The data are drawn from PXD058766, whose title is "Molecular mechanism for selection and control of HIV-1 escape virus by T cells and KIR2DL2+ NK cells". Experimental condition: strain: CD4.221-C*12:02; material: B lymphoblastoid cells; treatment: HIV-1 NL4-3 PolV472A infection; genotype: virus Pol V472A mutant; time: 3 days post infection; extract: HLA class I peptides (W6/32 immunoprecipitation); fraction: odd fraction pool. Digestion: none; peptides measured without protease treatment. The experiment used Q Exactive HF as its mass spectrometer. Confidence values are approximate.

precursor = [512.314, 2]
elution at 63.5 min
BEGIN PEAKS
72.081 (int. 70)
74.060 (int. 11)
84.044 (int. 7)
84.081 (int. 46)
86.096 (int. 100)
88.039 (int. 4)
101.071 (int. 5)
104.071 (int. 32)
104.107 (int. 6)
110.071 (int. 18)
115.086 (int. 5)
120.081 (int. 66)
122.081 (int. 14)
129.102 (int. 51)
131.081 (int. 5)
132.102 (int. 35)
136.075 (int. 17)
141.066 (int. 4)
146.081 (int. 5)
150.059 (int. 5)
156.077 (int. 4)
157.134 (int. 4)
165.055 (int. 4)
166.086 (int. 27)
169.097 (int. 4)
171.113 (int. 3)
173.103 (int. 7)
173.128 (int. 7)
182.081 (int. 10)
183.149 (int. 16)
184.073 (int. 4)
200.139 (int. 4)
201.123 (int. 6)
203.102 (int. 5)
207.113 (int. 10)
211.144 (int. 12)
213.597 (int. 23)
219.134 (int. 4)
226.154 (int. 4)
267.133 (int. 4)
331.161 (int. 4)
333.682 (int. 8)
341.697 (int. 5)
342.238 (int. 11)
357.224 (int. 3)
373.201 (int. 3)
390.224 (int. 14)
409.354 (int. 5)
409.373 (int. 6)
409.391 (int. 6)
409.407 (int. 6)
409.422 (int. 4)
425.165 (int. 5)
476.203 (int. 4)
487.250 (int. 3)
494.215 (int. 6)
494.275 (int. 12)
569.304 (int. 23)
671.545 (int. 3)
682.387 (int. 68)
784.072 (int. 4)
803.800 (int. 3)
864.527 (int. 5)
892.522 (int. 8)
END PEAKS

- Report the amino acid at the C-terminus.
  L/I, leucine or isoleucine.

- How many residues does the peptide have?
  It contains 9 residues.

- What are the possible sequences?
  #1 LSRPDLPLL, probability 0.98

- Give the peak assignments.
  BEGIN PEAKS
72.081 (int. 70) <none>
74.060 (int. 11) <none>
84.044 (int. 7) <none>
84.081 (int. 46) <none>
86.096 (int. 100) <immonium L/I>
88.039 (int. 4) <immonium D>
101.071 (int. 5) <none>
104.071 (int. 32) <none>
104.107 (int. 6) <none>
110.071 (int. 18) <none>
115.086 (int. 5) <none>
120.081 (int. 66) <none>
122.081 (int. 14) <none>
129.102 (int. 51) <none>
131.081 (int. 5) <none>
132.102 (int. 35) <y1+>
136.075 (int. 17) <none>
141.066 (int. 4) <none>
146.081 (int. 5) <none>
150.059 (int. 5) <none>
156.077 (int. 4) <none>
157.134 (int. 4) <none>
165.055 (int. 4) <none>
166.086 (int. 27) <none>
169.097 (int. 4) <none>
171.113 (int. 3) <none>
173.103 (int. 7) <none>
173.128 (int. 7) <a2+>
182.081 (int. 10) <none>
183.149 (int. 16) <none>
184.073 (int. 4) <none>
200.139 (int. 4) <none>
201.123 (int. 6) <b2+>
203.102 (int. 5) <none>
207.113 (int. 10) <none>
211.144 (int. 12) <none>
213.597 (int. 23) <none>
219.134 (int. 4) <none>
226.154 (int. 4) <none>
267.133 (int. 4) <none>
331.161 (int. 4) <none>
333.682 (int. 8) <none>
341.697 (int. 5) <b6++>
342.238 (int. 11) <y3+>
357.224 (int. 3) <b3+>
373.201 (int. 3) <none>
390.224 (int. 14) <b7++>
409.354 (int. 5) <none>
409.373 (int. 6) <none>
409.391 (int. 6) <none>
409.407 (int. 6) <none>
409.422 (int. 4) <none>
425.165 (int. 5) <none>
476.203 (int. 4) <none>
487.250 (int. 3) <none>
494.215 (int. 6) <none>
494.275 (int. 12) <none>
569.304 (int. 23) <b5+>
671.545 (int. 3) <none>
682.387 (int. 68) <b6+>
784.072 (int. 4) <none>
803.800 (int. 3) <none>
864.527 (int. 5) <a8+>
892.522 (int. 8) <b8+>
END PEAKS

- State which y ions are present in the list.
  y1 and y3.